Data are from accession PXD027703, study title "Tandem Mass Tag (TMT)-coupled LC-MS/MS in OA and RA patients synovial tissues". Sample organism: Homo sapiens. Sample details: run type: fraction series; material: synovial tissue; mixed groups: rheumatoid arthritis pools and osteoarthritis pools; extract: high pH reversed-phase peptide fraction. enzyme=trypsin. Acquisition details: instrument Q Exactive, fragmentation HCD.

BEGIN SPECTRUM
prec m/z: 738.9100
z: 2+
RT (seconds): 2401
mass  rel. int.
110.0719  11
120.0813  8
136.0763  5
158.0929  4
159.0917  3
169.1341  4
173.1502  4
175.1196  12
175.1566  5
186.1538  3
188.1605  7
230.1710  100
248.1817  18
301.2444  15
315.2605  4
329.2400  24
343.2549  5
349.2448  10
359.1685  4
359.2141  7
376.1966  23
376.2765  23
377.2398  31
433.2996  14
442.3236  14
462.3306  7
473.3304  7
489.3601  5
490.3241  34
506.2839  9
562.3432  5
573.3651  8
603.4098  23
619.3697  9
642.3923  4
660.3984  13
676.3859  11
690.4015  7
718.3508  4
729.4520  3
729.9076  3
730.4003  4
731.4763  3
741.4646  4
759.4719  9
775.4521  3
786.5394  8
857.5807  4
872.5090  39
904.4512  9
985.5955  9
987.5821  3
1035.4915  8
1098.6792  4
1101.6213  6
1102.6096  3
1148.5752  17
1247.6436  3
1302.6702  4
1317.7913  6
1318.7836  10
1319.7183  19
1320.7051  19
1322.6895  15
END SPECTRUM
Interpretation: (+229.16)-VLMSVLNDNSR, confident
Mods: a TMT 6/10/11-plex tag on the N-terminus
Molecular formula: C59[13C]4H110N17[15N]O20S
Monoisotopic mass: 1475.7969 Da
Precursor mass error: +5.8 ppm
Explained intensity: 39%
Bonds covered: 7 of 10
Organism: Homo sapiens
Measured neutral mass: 1475.805 Da
What each peak is: y1-17 158.0929, y1 175.1196, tag ion 230.1710, a1 301.2444, b1 329.2400, y3-17 359.1685, y3 376.1966, b2 442.3236, b3 573.3651, b4-18 642.3923, b4 660.3984, y6 718.3508, p-18^2+ 729.9076, p-17^2+ 730.4003, a5 731.4763, b5 759.4719, y8 904.4512, y9 1035.4915, b8 1101.6213, y10 1148.5752
Apparently also in the isolation window: (+229.16)-FILPVNEGK(+229.16) [z=2] - y1 376.2765, y2 433.2996, b2 490.3241, y3 562.3432, b3 603.4098, y4 676.3859, y5 775.4521, y6 872.5090, y7 985.5955, y8 1098.6792